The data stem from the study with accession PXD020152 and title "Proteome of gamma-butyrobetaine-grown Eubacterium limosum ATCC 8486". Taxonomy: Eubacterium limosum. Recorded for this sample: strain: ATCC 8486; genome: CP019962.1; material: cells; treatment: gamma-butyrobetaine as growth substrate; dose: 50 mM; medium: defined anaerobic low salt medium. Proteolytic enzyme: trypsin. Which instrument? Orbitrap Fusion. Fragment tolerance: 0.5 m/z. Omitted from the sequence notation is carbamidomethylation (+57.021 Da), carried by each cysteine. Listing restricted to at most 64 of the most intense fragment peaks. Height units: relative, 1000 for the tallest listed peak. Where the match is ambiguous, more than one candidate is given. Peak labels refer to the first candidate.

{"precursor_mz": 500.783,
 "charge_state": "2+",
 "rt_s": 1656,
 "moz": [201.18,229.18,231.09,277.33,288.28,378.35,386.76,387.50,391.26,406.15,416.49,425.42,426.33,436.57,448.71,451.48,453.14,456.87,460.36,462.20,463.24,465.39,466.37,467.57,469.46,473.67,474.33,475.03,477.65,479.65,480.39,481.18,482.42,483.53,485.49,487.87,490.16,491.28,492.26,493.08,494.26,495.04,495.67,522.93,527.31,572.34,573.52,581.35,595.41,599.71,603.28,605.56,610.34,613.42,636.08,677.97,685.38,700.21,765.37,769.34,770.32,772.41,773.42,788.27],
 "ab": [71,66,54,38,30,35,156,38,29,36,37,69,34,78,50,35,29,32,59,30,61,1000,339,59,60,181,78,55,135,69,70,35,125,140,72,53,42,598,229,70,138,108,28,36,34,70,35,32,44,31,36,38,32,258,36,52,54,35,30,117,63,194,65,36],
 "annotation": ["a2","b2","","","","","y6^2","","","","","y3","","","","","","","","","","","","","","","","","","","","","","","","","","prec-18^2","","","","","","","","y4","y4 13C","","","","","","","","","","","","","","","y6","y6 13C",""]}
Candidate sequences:
1. VESLFHIR	90%
Molecular formula: C46H73N13O12; Monoisotopic mass: 999.5502 Da; Intensity explained: 22%; Cleavages seen: 3 of 7; Neutral mass: 999.551 Da; Order taken from the database: V1-E2, S3-L4, H6-R8